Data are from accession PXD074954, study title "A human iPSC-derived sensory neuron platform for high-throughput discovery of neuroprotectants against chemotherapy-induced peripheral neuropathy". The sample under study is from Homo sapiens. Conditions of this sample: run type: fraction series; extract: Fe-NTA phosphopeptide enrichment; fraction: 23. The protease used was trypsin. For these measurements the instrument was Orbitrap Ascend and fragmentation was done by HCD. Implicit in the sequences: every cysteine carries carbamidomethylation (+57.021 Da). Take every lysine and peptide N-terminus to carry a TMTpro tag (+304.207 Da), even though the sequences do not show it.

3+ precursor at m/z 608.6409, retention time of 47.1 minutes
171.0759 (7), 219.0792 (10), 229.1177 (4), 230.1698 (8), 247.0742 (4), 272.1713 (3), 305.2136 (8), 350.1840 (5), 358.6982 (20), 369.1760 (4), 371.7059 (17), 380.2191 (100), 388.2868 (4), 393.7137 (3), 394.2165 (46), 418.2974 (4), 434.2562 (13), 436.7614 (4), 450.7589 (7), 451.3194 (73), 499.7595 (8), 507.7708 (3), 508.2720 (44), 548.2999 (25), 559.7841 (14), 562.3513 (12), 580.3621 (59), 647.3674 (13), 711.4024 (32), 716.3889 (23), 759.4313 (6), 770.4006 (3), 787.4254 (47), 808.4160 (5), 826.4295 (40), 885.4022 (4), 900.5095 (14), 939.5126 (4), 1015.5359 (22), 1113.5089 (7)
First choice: ENVS(+79.97)ALDMEK
Confidence: 0.99
Next best: none in contention
Mods: phosphorylation on S4
Elemental formula: C62[13C]14H129N14[15N]4O28PS
Calculated monoisotopic mass: 1822.9033 Da
Error: -1.3 ppm
Share of listed intensity explained: 57%
Source protein: Pinin (PNN, Q9H307)
Neutral mass: 1822.901 Da
Order not shown by the fragments: S4-A5
Ions assigned:
y1 451.3194
y2 580.3621
y3 711.4024
y4 826.4295
y5 939.5126
b1 434.2562
b2 548.2999
b3 647.3674
b5 885.4022
b7 1113.5089
y2-H2O 562.3513
y4-H2O 808.4160
b4-H3PO4 716.3889
b5-H3PO4 787.4254
b6-H3PO4 900.5095
b7-H3PO4 1015.5359
internal DM-CO 219.0792
internal LD 229.1177
internal DM 247.0742
tag ion 305.2136